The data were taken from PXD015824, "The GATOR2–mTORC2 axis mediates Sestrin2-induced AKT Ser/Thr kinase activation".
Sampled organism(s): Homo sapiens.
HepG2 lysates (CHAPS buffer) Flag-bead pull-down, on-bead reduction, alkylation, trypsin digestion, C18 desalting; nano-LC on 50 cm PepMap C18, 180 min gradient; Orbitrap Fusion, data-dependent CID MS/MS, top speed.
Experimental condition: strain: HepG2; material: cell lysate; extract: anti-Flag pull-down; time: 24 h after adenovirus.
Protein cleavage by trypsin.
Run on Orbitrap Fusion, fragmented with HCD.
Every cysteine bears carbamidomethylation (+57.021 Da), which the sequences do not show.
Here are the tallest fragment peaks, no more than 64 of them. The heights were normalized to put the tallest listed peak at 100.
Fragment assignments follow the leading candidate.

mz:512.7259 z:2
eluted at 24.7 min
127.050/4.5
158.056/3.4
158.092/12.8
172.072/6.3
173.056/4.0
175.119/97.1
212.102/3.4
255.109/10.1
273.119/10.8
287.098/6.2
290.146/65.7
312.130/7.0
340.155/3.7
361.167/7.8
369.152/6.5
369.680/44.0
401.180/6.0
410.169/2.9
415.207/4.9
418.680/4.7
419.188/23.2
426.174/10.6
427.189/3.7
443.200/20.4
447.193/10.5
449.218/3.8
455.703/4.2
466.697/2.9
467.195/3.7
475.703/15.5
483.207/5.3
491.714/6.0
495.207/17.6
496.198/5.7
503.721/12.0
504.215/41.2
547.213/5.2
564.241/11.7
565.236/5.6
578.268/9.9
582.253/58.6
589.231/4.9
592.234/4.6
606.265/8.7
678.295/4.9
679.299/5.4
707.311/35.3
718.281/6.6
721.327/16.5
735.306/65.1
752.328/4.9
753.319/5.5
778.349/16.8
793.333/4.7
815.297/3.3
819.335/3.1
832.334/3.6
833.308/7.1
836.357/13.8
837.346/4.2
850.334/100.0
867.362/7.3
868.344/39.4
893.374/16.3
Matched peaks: 175.119 (y1), 290.146 (y2), 419.188 (y3), 582.253 (y4), 369.680 (y5^2), 427.189 (y6^2), 455.703 (y7^2), 172.072 (b3), 287.098 (b4), 443.200 (b5), 606.265 (b6), 735.306 (b7), 850.334 (b8), 158.092 (y1-17), 273.119 (y2-17), 401.180 (y3-18), 564.241 (y4-18), 721.327 (y5-17), 361.167 (y5-17^2), 836.357 (y6-17), 418.680 (y6-17^2), 893.374 (y7-17), 447.193 (y7-17^2), 475.703 (y8-17^2), 426.174 (b5-17), 589.231 (b6-17), 718.281 (b7-17), 833.308 (b8-17), 415.207 (a5), 578.268 (a6), 707.311 (a7), 503.721 (precursor-18^2), 504.215 (precursor-17^2), 173.056 (int GD), 449.218 (int RYE)
Call: GGGDRYEDR [99%]
Modifications: none | Precursor mass error: +0.3 ppm | From protein: Eukaryotic translation initiation factor 4B (EIF4B, P23588) | Protein's organism: Homo sapiens | Order taken from the database: none